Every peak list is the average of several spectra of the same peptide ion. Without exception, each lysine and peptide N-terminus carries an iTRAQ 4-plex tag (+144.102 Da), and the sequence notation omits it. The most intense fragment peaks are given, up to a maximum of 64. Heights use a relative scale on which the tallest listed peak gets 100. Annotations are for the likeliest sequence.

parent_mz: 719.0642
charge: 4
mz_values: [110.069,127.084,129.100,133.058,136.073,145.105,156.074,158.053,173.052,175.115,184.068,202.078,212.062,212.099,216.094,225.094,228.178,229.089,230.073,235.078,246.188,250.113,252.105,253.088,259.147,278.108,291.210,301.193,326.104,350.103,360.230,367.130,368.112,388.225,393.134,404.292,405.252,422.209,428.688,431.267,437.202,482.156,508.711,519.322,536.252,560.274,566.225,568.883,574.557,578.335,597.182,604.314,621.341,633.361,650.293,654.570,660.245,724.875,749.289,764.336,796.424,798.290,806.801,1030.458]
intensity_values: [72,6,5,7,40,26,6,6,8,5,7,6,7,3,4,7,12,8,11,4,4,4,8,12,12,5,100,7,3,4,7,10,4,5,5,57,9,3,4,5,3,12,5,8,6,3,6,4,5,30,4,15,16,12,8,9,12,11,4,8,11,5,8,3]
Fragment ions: 110.069 imm(H), 136.073 imm(Y), 145.105 tag ion, 202.078 int(ND-28), 225.094 int(HD-28), 229.089 int(NN), 230.073 int(ND), 250.113 int(YN-28), 252.105 int(NH), 253.088 int(HD), 259.147 b1, 278.108 int(YN), 291.210 y1, 367.130 int(NHD), 368.112 int(HDD), 393.134 int(YND), 404.292 y2, 422.209 b2, 482.156 int(NHDD), 508.711 b7^2, 519.322 y3, 536.252 b3, 566.225 b8^2, 633.361 y4, 650.293 b4, 660.245 b15^3, 749.289 b11^2, 764.336 b5, 796.424 y5, 798.290 b12-17^2, 806.801 b12^2
ID: NYNNNHDDHNDDHNDVYNDIK (99%)
Modifications: only the fixed ones
Formula: C113[13C]6H169N37[15N]2O45
Calculated mass: 2872.2277 Da
Explained intensity: 68%
Bond coverage: 15 of 20
Order not shown by the fragments: H6-D7, H9-D11, H13-D15

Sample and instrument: Organism of origin: Plasmodium falciparum. Precursors were fragmented using HCD.